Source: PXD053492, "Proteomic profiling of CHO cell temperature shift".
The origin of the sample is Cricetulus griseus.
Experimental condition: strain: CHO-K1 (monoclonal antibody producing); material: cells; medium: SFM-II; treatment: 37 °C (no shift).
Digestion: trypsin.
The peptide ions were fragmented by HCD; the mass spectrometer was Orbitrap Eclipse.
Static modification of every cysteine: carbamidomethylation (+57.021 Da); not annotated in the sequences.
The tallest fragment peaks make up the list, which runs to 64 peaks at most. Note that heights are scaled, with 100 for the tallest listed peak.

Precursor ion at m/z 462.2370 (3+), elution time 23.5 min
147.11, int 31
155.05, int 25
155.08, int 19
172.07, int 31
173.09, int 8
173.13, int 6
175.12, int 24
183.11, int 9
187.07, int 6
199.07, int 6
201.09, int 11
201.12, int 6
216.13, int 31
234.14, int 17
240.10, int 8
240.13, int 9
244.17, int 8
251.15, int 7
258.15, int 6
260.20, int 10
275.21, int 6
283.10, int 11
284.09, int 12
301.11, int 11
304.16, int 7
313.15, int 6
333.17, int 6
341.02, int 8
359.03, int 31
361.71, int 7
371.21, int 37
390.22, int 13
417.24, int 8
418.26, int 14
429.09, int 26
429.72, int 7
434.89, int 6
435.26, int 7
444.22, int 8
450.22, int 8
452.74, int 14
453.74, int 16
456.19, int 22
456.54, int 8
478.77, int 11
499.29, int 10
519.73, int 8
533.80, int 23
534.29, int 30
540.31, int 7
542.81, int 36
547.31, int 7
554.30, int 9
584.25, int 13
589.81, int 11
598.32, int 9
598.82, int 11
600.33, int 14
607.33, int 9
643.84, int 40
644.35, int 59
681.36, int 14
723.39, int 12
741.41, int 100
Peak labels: 147.11 [y1 +K], 234.14 [y2 +S], 418.26 [y4 +AL], 547.31 [y5 +E], 644.35 [y6 +P], 741.41 [y7 +P], 371.21 [y7²⁺], 435.26 [y8²⁺ +K], 478.77 [y9²⁺ +S], 542.81 [y10²⁺ +Q], 607.33 [y11²⁺ +E], 172.07 [b2 +GN], 301.11 [b3 +E], 216.13 [y2-H2O], 201.12 [y4-NH3²⁺], 533.80 [y10-H2O²⁺], 534.29 [y10-NH3²⁺], 598.32 [y11-H2O²⁺], 598.82 [y11-NH3²⁺], 155.05 [b2-NH3], 283.10 [b3-H2O], 284.09 [b3-NH3], 173.09 [internal EA-CO], 201.09 [internal EA]
Candidate peptides: {"GNEQSKPPEALSK": "almost certain, 99%"}
Molecular formula: C58H97N17O22 | Share of listed intensity explained: 54% | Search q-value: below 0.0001 | Precursor neutral mass: 1383.689 Da | Order not shown by the fragments: G1-N2, A10-L11